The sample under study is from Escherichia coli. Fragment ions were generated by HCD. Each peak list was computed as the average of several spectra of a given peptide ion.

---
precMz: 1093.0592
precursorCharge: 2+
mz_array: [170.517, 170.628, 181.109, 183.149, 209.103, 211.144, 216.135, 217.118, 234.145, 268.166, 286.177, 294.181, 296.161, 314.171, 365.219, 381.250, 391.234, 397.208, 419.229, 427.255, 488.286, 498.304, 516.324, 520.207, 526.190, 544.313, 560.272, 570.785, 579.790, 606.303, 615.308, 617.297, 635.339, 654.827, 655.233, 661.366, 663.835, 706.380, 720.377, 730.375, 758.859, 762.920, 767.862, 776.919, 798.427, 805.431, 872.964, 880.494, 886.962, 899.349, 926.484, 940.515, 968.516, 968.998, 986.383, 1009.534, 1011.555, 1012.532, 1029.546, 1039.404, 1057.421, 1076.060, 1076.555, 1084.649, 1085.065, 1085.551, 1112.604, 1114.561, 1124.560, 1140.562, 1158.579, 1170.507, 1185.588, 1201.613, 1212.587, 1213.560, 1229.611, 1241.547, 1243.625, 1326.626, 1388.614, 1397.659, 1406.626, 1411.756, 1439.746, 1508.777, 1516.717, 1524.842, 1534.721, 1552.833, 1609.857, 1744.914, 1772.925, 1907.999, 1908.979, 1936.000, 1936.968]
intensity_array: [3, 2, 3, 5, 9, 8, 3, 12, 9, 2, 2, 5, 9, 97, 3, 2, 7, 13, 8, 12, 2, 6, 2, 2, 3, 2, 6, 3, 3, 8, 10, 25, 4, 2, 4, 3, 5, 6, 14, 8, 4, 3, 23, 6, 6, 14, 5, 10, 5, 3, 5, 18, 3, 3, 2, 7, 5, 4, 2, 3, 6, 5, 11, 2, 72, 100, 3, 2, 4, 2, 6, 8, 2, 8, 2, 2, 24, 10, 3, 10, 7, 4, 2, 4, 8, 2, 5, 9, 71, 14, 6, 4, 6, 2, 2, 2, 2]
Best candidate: RLVEYHQM[Oxidation]TAPLIGYYSK
Confidence in the match: 90%
Mods: oxidation on M8; Monoisotopic mass: 2184.1038 Da; Intensity explained: 14%; Order not fixed by the main ion series: R1-E4, P11-L12, S17-K18
Fragment matches: [(234.145, "y2"), (397.208, "y3"), (560.272, "y4"), (617.297, "y5"), (730.375, "y6"), (940.515, "y8"), (1011.555, "y9"), (1112.604, "y10"), (498.304, "b4"), (661.366, "b5"), (798.427, "b6"), (926.484, "b7"), (216.135, "y2-H2O"), (217.118, "y2-NH3"), (1009.534, "b8-CH4SO")]